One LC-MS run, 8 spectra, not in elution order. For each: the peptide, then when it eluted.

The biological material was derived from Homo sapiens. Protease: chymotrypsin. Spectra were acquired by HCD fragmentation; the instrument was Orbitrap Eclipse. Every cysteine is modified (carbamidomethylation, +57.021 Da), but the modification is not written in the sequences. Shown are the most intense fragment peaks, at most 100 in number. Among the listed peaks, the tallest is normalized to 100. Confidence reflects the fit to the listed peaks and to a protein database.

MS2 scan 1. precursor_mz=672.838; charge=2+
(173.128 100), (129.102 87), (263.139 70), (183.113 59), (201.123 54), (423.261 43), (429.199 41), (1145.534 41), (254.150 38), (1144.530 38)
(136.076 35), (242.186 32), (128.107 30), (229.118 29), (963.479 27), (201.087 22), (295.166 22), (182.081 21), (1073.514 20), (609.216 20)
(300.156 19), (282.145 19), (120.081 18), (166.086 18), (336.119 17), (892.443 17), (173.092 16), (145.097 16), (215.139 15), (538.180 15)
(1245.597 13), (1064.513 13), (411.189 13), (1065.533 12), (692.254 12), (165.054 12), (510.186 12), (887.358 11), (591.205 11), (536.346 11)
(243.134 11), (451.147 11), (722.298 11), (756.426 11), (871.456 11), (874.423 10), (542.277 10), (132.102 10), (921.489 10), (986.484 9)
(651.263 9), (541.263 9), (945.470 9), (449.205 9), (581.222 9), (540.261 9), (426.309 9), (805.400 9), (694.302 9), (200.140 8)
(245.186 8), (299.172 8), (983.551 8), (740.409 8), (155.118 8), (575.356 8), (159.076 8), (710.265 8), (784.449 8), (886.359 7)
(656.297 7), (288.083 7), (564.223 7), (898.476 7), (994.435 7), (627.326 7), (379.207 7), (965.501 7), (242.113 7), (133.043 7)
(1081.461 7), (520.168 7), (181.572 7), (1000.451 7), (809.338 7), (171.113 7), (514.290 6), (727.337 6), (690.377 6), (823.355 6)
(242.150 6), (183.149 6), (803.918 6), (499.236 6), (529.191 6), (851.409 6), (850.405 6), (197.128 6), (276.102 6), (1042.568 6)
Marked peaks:
| m/z | ion |
|---|---|
| 182.081 | y1 +Y |
| 295.166 | y2 +I |
| 423.261 | y3 +K |
| 536.346 | y4 +I |
| 756.426 | y6 +GY |
| 871.456 | y7 +D |
| 986.484 | y8 +D |
| 1073.514 | y9 +S |
| 1245.597 | y11 +TA |
| 201.123 | b2 +VT |
| 809.338 | b8 |
| 183.113 | b2-H2O |
| 254.150 | b3-H2O |
| 173.128 | a2 |
| 288.083 | int. DDG |
| 336.119 | int. DGY |
| 449.205 | int. DGYI |
| 451.147 | int. DDGY |
| 136.076 | Y immonium |
Peptide matches:
* VTASDDGYIKIY (prob. 99%)
Recorded at 65.1 min

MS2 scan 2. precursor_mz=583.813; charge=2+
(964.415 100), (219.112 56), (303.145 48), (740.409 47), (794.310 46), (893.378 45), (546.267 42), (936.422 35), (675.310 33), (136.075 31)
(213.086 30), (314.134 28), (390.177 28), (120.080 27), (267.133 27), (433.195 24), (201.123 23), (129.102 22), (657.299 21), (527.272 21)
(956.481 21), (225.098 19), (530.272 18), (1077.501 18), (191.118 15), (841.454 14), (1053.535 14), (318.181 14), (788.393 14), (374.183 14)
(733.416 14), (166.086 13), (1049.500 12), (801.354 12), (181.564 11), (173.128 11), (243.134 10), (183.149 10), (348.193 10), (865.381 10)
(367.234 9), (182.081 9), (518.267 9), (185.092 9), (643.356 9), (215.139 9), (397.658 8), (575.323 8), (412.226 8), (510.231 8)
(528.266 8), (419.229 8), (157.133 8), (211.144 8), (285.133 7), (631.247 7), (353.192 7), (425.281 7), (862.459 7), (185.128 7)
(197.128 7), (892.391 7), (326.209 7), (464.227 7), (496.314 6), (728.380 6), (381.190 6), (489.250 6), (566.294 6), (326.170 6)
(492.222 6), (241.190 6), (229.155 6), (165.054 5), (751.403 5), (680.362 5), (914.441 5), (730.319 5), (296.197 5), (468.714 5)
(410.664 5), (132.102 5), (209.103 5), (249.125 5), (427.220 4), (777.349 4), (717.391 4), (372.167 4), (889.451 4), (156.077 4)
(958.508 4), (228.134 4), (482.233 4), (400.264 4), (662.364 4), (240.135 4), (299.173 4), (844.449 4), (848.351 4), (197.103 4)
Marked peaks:
| m/z | ion |
|---|---|
| 166.086 | y1 +F |
| 303.145 | y2 +H |
| 374.183 | y3 +A |
| 530.272 | y5 +GV |
| 643.356 | y6 +I |
| 740.409 | y7 +P |
| 841.454 | y8 +T |
| 956.481 | y9 +D |
| 1053.535 | y10 +P |
| 527.272 | y10²⁺ |
| 211.144 | b2 +IP |
| 326.170 | b3 +D |
| 427.220 | b4 +T |
| 285.133 | y2-H2O |
| 412.226 | y8-H2O²⁺ |
| 518.267 | y10-H2O²⁺ |
| 183.149 | a2 |
| 228.134 | int. GVA |
| 314.134 | int. PDT |
| 367.234 | int. PIGV |
| 120.080 | F immonium |
Peptide matches:
* IPDTPIGVAHF (prob. 99%)
Recorded at 80.1 min

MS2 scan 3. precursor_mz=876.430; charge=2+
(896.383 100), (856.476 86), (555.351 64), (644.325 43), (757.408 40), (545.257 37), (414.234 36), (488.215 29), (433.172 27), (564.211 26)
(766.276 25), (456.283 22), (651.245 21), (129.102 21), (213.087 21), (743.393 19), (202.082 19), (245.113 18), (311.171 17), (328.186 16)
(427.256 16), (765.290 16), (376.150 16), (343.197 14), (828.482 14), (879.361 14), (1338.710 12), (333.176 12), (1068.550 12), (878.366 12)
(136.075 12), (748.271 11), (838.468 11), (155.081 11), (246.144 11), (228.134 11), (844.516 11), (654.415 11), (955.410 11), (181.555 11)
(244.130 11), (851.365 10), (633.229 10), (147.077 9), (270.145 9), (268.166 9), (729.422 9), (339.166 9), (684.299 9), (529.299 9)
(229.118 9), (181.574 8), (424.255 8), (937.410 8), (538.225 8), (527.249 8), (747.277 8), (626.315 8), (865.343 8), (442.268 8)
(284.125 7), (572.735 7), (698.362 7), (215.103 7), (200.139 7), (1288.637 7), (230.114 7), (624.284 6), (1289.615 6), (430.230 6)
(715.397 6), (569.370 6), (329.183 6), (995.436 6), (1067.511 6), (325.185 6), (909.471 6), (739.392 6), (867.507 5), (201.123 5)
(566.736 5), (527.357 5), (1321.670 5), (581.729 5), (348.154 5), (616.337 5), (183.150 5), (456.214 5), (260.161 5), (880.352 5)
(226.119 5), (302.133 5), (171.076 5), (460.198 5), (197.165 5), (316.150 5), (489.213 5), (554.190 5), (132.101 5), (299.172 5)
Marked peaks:
| m/z | ion |
|---|---|
| 132.101 | y1 +L |
| 246.144 | y2 +N |
| 333.176 | y3 +S |
| 684.299 | y6 +YGM |
| 896.383 | y8 +PD |
| 995.436 | y9 +V |
| 302.133 | b3 +DSV |
| 430.230 | b4 +K |
| 545.257 | b5 +D |
| 644.325 | b6 +V |
| 757.408 | b7 +L |
| 856.476 | b8 +V |
| 1068.550 | b10 +PD |
| 1288.637 | b12 +YG |
| 228.134 | y2-H2O |
| 229.118 | y2-NH3 |
| 316.150 | y3-NH3 |
| 878.366 | y8-H2O |
| 879.361 | y8-NH3 |
| 284.125 | b3-H2O |
| 527.249 | b5-H2O |
| 626.315 | b6-H2O |
| 739.392 | b7-H2O |
| 838.468 | b8-H2O |
| 828.482 | a8 |
| 328.186 | int. DVL |
| 343.197 | int. VKD |
| 376.150 | int. PDY |
| 427.256 | int. DVLV |
| 433.172 | int. PDYG |
| 442.268 | int. VKDV |
| 456.283 | int. KDVL |
| 564.211 | int. PDYGM |
| 651.245 | int. PDYGMS |
| 136.075 | Y immonium |
Peptide matches:
* DSVKDVLVPDYGMSNL (prob. 99%)
Recorded at 96.9 min

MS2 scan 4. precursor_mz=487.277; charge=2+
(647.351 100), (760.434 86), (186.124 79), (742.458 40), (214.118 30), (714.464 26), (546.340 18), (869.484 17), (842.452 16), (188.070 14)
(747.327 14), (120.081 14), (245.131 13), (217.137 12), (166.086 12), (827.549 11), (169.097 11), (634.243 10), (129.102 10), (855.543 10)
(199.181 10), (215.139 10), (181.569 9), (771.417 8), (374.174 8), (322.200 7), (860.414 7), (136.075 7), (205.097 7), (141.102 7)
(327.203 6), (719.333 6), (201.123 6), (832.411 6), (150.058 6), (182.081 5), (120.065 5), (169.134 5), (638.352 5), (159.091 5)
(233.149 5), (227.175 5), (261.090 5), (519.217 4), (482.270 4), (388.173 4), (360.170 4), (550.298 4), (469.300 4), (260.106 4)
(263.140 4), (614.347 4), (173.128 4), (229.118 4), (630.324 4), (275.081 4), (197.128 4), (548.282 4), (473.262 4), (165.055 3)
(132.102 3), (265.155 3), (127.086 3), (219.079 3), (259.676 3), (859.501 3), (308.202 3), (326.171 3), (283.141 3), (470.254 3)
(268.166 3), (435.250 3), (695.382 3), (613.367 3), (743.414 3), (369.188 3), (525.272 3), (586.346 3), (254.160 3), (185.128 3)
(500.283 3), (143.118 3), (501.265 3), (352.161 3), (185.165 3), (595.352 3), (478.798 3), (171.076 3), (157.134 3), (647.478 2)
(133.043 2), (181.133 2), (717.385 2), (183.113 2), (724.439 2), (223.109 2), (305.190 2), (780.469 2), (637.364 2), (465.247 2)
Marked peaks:
| m/z | ion |
|---|---|
| 166.086 | y1 +F |
| 550.298 | y4 +RDL |
| 647.351 | y5 +P |
| 760.434 | y6 +L |
| 859.501 | y7 +V |
| 214.118 | b2 +NV |
| 327.203 | b3 +L |
| 695.382 | b6 +PRD |
| 630.324 | y5-NH3 |
| 743.414 | y6-NH3 |
| 186.124 | a2 |
| 369.188 | int. PRD |
| 482.270 | int. LPRD |
| 120.081 | F immonium |
Peptide matches:
* NVLPRDLF (prob. 99%)
Recorded at 83.3 min

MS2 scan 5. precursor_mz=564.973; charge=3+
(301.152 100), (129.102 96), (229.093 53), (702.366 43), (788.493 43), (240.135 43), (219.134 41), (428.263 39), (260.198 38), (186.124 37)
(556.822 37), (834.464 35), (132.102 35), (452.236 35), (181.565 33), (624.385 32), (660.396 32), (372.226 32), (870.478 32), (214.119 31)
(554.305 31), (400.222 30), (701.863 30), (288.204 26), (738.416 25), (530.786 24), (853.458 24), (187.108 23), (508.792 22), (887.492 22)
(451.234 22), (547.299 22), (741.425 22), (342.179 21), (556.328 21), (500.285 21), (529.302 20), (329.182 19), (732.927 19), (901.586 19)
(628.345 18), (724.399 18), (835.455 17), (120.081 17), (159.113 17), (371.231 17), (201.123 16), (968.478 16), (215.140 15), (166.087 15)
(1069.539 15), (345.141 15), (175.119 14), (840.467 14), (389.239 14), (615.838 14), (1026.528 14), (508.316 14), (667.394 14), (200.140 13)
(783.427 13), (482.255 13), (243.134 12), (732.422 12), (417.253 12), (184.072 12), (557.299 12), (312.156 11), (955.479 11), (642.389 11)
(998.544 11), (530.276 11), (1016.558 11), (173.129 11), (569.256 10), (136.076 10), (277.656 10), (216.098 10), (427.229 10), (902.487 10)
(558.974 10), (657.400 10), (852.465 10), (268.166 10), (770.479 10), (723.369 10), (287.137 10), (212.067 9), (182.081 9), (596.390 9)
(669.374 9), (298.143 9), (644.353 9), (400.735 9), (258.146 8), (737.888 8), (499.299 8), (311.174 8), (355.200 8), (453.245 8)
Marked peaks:
| m/z | ion |
|---|---|
| 132.102 | y1 +L |
| 417.253 | y3 +RE |
| 554.305 | y4 +H |
| 277.656 | y4²⁺ |
| 667.394 | y5 +L |
| 738.416 | y6 +A |
| 853.458 | y7 +D |
| 427.229 | y7²⁺ |
| 968.478 | y8 +D |
| 1069.539 | y9 +T |
| 186.124 | b3²⁺ +RLT |
| 428.263 | b4 +G |
| 624.385 | b6 +PV |
| 840.467 | b8 +TD |
| 955.479 | b9 +D |
| 1026.528 | b10 +A |
| 243.134 | y2-H2O |
| 400.222 | y3-NH3 |
| 835.455 | y7-H2O |
| 596.390 | a6 |
| 558.974 | p-H2O³⁺ |
| 355.200 | int. TGPV |
Peptide matches:
* RLTGPVTDDALHREL (prob. 99%)
Recorded at 51.2 min

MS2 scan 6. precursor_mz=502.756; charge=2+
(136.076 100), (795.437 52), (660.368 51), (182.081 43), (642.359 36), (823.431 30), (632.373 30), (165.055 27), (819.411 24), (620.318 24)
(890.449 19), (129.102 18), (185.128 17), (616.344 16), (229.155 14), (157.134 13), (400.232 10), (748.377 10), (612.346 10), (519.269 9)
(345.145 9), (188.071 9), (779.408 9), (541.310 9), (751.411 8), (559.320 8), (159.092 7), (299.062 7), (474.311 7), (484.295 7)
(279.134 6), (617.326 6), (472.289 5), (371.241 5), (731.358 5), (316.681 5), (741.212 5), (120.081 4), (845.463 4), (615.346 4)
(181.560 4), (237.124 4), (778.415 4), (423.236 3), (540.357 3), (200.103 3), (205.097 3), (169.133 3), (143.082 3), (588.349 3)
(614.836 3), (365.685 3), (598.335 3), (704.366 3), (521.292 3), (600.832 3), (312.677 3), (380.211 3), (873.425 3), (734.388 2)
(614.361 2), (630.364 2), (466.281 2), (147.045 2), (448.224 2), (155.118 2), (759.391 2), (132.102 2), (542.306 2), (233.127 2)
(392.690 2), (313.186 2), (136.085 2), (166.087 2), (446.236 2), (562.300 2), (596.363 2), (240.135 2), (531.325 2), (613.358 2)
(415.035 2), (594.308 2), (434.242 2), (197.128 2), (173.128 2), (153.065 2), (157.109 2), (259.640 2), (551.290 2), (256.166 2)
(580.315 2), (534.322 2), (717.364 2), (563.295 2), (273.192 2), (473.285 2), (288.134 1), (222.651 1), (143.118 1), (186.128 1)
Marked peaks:
| m/z | ion |
|---|---|
| 182.081 | y1 +Y |
| 345.145 | y2 +Y |
| 371.241 | b3 +RTI |
| 472.289 | b4 +T |
| 559.320 | b5 +S |
| 660.368 | b6 +T |
| 823.431 | b7 +Y |
| 541.310 | b5-H2O |
| 642.359 | b6-H2O |
| 531.325 | a5 |
| 632.373 | a6 |
| 795.437 | a7 |
| 136.076 | Y immonium |
Peptide matches:
* RTITSTYY (prob. 99%)
Recorded at 33.2 min

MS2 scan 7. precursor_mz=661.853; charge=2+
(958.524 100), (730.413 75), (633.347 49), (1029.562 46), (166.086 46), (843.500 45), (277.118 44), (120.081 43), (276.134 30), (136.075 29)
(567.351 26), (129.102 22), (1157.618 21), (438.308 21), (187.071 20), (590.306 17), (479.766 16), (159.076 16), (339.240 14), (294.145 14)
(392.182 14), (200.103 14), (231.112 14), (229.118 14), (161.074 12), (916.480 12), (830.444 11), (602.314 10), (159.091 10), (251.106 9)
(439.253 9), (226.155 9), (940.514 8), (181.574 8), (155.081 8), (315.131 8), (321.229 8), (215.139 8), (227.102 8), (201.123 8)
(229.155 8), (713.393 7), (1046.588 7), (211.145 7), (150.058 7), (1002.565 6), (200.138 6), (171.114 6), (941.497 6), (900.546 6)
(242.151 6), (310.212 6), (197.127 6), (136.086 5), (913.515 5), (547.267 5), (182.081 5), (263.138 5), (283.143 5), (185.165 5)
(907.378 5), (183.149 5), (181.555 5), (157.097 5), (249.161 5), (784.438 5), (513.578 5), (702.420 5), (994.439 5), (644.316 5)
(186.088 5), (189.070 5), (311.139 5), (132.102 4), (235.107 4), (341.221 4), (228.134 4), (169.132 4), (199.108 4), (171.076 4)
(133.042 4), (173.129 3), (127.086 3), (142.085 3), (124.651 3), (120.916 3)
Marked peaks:
| m/z | ion |
|---|---|
| 166.086 | y1 +F |
| 294.145 | y2 +Q |
| 226.155 | b2 +KP |
| 339.240 | b3 +I |
| 438.308 | b4 +V |
| 567.351 | b5 +E |
| 730.413 | b6 +Y |
| 843.500 | b7 +I |
| 958.524 | b8 +D |
| 479.766 | b8²⁺ |
| 1029.562 | b9 +A |
| 1157.618 | b10 +Q |
| 276.134 | y2-H2O |
| 277.118 | y2-NH3 |
| 321.229 | b3-H2O |
| 713.393 | b6-NH3 |
| 940.514 | b8-H2O |
| 941.497 | b8-NH3 |
| 702.420 | a6 |
| 159.076 | int. DA-CO |
| 183.149 | int. PI-CO |
| 187.071 | int. DA |
| 200.103 | int. AQ |
| 201.123 | int. VE-CO |
| 211.145 | int. PI |
| 229.118 | int. VE |
| 310.212 | int. PIV |
| 315.131 | int. DAQ |
| 392.182 | int. VEY |
| 439.253 | int. PIVE |
| 602.314 | int. PIVEY |
| 120.081 | F immonium |
| 136.075 | Y immonium |
Peptide matches:
* KPIVEYIDAQF (prob. 99%)
Recorded at 93.8 min

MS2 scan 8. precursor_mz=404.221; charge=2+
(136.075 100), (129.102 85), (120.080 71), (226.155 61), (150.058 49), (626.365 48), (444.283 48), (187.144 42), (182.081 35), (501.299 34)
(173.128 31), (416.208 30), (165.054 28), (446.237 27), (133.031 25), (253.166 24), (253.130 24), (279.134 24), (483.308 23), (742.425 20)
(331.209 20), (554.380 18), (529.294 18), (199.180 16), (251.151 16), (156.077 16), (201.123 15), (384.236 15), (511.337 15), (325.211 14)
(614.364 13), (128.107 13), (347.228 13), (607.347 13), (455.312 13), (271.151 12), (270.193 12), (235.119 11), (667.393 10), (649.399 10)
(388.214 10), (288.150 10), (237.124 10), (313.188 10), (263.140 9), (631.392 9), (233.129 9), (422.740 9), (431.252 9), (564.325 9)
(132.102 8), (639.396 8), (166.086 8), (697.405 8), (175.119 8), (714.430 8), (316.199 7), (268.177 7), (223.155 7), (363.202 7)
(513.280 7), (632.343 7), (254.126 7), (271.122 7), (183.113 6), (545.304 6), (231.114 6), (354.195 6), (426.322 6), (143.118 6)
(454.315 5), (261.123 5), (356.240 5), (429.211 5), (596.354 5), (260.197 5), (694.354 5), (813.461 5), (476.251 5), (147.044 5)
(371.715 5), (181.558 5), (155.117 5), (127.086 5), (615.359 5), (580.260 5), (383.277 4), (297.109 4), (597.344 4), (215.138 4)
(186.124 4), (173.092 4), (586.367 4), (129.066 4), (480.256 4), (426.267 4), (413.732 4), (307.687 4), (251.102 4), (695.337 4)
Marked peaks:
| m/z | ion |
|---|---|
| 182.081 | y1 +Y |
| 297.109 | y2 +D |
| 694.354 | y6 |
| 270.193 | b2 +IR |
| 383.277 | b3 +I |
| 454.315 | b4 +A |
| 511.337 | b5 +G |
| 626.365 | b6 +D |
| 253.166 | b2-NH3 |
| 426.322 | a4 |
| 136.075 | Y immonium |
Peptide matches:
* IRIAGDY (prob. 99%)
Recorded at 37.5 min